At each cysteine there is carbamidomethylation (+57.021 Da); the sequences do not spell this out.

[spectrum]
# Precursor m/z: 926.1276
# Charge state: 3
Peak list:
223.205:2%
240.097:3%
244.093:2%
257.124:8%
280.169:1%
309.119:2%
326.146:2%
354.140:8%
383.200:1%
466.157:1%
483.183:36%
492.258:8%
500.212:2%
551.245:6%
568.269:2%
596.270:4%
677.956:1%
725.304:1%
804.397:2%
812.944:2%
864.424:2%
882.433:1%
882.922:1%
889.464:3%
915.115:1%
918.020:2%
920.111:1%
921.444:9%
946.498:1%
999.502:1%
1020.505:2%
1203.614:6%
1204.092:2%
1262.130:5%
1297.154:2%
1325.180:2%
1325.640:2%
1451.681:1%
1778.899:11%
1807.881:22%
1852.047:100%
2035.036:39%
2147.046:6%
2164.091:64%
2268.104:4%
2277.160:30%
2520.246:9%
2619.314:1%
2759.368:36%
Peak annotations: 240.097 (b3-17) | 244.093 (internal NE) | 257.124 (b3) | 354.140 (b4-17) | 483.183 (b5-17) | 492.258 (y4) | 500.212 (b5) | 596.270 (b6-17) | 725.304 (b7-17) | 804.397 (y15^2) | 864.424 (y8) | 889.464 (y17^2) | 920.111 (prec-18^3) | 921.444 (y9) | 1020.505 (y10) | 1203.614 (y23^2) | 1451.681 (y14) | 2035.036 (y20) | 2147.046 (y21-17) | 2164.091 (y21) | 2268.104 (b23-17) | 2277.160 (y22) | 2520.246 (y24)
Best hit: QGANEIEGSLGLRPNGYVGGLSDMVSR
How sure: highly likely
Elemental formula: C116H190N36O41S
Calculated mass: 2775.3610 Da
Matched intensity: 54%
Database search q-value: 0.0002
Protein match: Putative subtilase family protein (NVIE_029250, A0A060HNZ2)

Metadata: Species sampled: Nitrososphaera viennensis EN76. Experimental condition: strain: EN76; material: cells; treatment: copper limitation (TETA chelator); time: 13 days; extract: TRIzol protein extract. The proteins were cleaved with trypsin. Spectrometer: Q Exactive Plus. Fragment peaks have been charge-reduced to 1+ wherever their charge could be determined.